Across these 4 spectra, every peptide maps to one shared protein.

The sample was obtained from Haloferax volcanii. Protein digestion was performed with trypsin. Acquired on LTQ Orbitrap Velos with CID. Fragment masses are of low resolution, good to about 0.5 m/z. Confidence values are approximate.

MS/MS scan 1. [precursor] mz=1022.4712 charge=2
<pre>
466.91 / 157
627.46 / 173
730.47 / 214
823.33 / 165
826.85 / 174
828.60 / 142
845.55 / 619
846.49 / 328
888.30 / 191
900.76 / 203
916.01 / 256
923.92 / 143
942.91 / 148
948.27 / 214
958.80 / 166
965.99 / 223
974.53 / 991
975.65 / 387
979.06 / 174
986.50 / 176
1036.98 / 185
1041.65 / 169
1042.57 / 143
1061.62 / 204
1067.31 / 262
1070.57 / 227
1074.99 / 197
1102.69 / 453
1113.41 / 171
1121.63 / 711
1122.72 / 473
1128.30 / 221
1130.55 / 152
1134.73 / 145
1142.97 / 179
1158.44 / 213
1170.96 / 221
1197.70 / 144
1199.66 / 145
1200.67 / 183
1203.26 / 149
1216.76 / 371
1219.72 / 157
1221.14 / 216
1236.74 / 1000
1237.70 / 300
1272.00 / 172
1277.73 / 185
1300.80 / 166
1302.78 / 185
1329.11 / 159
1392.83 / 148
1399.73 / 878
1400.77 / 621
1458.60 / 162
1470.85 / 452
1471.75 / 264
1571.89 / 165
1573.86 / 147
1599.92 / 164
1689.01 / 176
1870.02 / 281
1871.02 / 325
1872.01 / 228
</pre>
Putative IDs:
#1 LMISEAYDFEDQEQAVR | near certain, 99%
Peak annotations:
- 1236.74: y10
- 974.53: y8
- 1399.73: y11
- 1121.63: y9
- 1400.77: y11 isotope
- 845.55: y7
- 1122.72: y9 isotope
- 1470.85: y12
- 975.65: y8 isotope
- 846.49: y7 isotope
- 1871.02: b16 isotope
- 1237.70: y10 isotope
- 1870.02: b16
- 1471.75: y12 isotope
- 1070.57: b9
- 965.99: y16++
- 730.47: y6
- 900.76: y15++
- 627.46: b6-H2O
- 1571.89: b13
- 1599.92: y13
- 1199.66: b10

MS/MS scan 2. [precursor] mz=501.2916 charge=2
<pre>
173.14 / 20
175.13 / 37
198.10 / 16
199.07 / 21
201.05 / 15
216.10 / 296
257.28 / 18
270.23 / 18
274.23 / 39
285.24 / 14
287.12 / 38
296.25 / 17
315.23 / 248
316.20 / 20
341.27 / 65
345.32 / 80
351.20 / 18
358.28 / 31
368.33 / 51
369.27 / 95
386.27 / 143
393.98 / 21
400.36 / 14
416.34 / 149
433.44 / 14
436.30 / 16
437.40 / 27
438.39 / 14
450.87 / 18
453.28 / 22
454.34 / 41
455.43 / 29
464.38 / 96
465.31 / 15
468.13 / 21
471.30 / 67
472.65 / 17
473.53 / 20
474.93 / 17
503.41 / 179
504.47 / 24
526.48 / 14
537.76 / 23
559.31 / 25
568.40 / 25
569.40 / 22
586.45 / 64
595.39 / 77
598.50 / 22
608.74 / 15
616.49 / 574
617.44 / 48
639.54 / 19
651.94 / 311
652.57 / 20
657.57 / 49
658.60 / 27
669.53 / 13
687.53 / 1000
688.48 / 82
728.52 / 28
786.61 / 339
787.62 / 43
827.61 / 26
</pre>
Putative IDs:
#1 TNVALSAAVR | near certain, 99%
Peak annotations:
- 687.53: y7
- 616.49: y6
- 786.61: y8
- 216.10: b2
- 315.23: b3
- 503.41: y5
- 416.34: y4
- 386.27: b4
- 369.27: b4-NH3
- 688.48: y7 isotope
- 345.32: y3
- 586.45: b6
- 368.33: b4-H2O
- 657.57: b7
- 617.44: y6 isotope
- 787.62: y8 isotope
- 274.23: y2
- 175.13: y1
- 358.28: a4
- 728.52: b8
- 658.60: b7 isotope
- 827.61: b9
- 568.40: b6-H2O
- 504.47: y5 isotope
- 598.50: y6-H2O
- 199.07: b2-NH3
- 393.98: y8++

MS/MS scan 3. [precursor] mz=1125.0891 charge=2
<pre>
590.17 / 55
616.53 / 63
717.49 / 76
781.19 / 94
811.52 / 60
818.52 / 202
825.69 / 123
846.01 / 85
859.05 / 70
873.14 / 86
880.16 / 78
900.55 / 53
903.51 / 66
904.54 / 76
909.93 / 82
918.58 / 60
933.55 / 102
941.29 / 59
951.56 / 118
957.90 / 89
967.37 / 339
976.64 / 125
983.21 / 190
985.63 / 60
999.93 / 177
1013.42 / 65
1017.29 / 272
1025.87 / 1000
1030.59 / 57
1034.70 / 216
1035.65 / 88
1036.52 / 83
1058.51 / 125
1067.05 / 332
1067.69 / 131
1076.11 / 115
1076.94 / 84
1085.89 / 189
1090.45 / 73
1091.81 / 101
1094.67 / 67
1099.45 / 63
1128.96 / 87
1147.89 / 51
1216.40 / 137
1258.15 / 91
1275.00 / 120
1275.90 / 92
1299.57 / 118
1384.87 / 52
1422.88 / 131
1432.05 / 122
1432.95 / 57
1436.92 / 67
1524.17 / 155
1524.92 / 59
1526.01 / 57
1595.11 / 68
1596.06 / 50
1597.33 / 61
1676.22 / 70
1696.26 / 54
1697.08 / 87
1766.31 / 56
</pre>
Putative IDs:
#1 AKPAGETATFKITDRGLSATDV | near certain, 99%
Peak annotations:
- 1025.87: y20++
- 1034.70: y10
- 818.52: y8
- 1524.17: y14
- 1422.88: y13
- 1432.05: b14
- 933.55: y9
- 1035.65: y10 isotope
- 1595.11: y15
- 1432.95: b14 isotope
- 1147.89: y11
- 1596.06: y15 isotope

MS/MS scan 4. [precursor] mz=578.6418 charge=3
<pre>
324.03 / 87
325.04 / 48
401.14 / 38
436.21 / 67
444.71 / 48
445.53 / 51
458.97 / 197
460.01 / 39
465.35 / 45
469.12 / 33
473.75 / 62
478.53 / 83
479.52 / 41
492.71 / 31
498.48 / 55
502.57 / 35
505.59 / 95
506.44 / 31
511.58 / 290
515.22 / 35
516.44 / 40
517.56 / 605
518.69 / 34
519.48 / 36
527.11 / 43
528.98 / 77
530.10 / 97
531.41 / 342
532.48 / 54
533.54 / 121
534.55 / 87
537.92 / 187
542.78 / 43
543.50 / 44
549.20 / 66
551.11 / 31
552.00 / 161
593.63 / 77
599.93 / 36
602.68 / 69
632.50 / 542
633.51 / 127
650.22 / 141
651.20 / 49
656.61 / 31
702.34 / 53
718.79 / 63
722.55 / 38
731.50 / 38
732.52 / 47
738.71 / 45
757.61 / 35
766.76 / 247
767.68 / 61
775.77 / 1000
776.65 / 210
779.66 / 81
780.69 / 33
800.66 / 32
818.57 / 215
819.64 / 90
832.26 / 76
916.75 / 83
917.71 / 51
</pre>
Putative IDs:
#1 ALGGHTLEHWTGTVVR | near certain, 99%
Peak annotations:
- 775.77: y14++
- 517.56: y14+++
- 632.50: y6
- 531.41: y5
- 818.57: y7
- 458.97: b9++
- 552.00: b10++
- 650.22: y11++
- 633.51: y6 isotope
- 819.64: y7 isotope
- 478.53: y8++
- 916.75: b9
- 779.66: b8
- 436.21: b5
- 532.48: y5 isotope
- 917.71: b9 isotope

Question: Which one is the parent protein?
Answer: DNA repair and recombination protein RadB (radB, A0A6C0UUY7).

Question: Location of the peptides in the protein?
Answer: TNVALSAAVR (37-46), LMISEAYDFEDQEQAVR (86-102), ALGGHTLEHWTGTVVR (175-190), AKPAGETATFKITDRGLSATDV (208-229).

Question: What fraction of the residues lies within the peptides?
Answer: 65 of 229 residues (28%).